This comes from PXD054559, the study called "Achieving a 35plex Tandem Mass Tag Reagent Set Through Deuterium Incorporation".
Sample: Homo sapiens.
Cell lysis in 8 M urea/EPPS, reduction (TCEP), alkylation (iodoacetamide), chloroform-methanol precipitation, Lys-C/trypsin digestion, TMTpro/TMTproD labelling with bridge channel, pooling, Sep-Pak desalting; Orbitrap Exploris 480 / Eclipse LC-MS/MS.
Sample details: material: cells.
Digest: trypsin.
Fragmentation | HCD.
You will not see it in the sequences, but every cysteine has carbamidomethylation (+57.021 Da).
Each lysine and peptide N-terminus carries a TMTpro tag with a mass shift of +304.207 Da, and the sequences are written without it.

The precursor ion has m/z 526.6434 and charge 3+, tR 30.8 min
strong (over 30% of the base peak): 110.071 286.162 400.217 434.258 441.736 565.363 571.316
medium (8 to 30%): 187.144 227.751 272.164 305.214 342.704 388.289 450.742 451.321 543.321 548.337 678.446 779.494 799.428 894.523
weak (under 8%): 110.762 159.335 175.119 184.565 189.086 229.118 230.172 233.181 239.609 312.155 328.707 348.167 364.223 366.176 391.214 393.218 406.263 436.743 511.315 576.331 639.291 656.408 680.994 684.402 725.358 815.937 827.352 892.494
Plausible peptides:
#1 EHLDTLNK, probability 99%
Modifications: only the fixed ones | Mass error: +0.9 ppm | Explained intensity: 83% | Bond coverage: 7 of 7 | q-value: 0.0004 | Organism: Homo sapiens | Precursor neutral mass: 1576.908 Da | Stretches of unproven order: none
Peaks accounted for: y1 +K at 451.321, y2 +N at 565.363, y3 +L at 678.446, y4 +T at 779.494, y5 +D at 894.523, b1 +E at 434.258, b2 +H at 571.316, b2++ at 286.162, b3 +L at 684.402, b3++ at 342.704, b4 +D at 799.428, b4++ at 400.217, b5++ +T at 450.742, y2-NH3 at 548.337, b4-H2O++ at 391.214, b5-H2O++ at 441.736, a1 at 406.263, a2 at 543.321, a3 at 656.408, internal LD at 229.118, internal HLD at 366.176, Imm-H at 110.071, whole tag at 305.214